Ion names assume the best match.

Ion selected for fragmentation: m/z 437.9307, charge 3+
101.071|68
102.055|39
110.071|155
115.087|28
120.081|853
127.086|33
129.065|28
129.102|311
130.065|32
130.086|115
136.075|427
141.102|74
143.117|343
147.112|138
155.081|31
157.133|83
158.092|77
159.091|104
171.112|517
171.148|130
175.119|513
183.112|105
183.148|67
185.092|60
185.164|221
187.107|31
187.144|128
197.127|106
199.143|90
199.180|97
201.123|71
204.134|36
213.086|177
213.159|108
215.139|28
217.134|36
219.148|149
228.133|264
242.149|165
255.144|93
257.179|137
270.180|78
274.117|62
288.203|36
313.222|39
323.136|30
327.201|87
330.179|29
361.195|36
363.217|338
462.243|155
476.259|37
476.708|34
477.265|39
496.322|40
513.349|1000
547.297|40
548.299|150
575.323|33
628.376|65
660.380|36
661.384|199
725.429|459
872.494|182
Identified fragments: 175.119 (y1+), 513.349 (y4+), 257.179 (y4++), 628.376 (y5+), 725.429 (y6+), 363.217 (y6++), 872.494 (y7+), 171.112 (b2+), 242.149 (b3+), 158.092 (y1-NH3+), 496.322 (y4-NH3+), 143.117 (a2+), 101.071 (GA-CO internal), 129.065 (GA internal), 171.148 (VV-CO internal), 185.092 (PD-CO internal), 199.143 (VV internal), 213.086 (PD internal), 228.133 (GAV internal), 270.180 (AVV internal), 327.201 (GAVV internal), 120.081 (F immonium)
Peptide: LGAVVFPDPIKR
ID confidence: high, 99%
Modifications: none
Calculated mass: 1310.7711 Da
Error: -0.6 ppm
Share of listed intensity explained: 60%
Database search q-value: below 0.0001
Organism: Phaeodactylum tricornutum
Order taken from the database: L1-G2, P9-K11

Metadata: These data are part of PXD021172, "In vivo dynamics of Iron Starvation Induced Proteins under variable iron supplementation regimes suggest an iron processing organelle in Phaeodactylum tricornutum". The sample under study is from Phaeodactylum tricornutum. Sample details: material: cells. Protein digestion was performed with trypsin. Instrument of acquisition: Q Exactive Plus.